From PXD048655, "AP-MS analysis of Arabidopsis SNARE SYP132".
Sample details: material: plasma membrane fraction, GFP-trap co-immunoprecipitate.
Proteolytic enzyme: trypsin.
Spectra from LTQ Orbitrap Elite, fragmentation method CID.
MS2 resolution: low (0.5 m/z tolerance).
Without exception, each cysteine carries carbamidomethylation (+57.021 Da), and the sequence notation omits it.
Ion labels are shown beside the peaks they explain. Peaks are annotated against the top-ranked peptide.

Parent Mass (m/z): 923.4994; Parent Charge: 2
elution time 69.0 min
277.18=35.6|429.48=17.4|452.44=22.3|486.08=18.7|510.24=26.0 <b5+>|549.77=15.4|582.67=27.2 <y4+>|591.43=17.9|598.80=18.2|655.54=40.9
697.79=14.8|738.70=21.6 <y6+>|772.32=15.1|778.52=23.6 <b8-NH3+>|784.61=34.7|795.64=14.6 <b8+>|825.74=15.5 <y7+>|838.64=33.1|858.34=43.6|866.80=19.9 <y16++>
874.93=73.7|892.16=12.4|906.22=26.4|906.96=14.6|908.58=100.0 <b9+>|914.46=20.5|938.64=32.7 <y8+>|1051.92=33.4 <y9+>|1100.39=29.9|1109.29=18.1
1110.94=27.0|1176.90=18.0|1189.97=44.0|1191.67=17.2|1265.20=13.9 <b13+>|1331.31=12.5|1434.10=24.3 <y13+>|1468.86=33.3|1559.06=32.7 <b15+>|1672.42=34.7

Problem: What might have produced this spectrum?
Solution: NLANPTALLLSGVM[Oxidation]M[Oxidation]LR
Match confidence: almost certain

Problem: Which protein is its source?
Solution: Isocitrate dehydrogenase [NAD] catalytic subunit 5, mitochondrial (IDH5, Q945K7), residues 312 to 328 (not unique: other genes encoding it, 3).

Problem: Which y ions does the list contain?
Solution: y4, y6, y7, y8, y9, y13 and y16.

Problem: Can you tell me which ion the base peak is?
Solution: The signal at m/z 908.58 corresponds to b9+, namely the first 9 residues (NLANPTALL), charge 1+.

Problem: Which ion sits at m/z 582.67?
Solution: m/z 582.67 represents y4+, namely the last 4 residues (MMLR), charge 1+.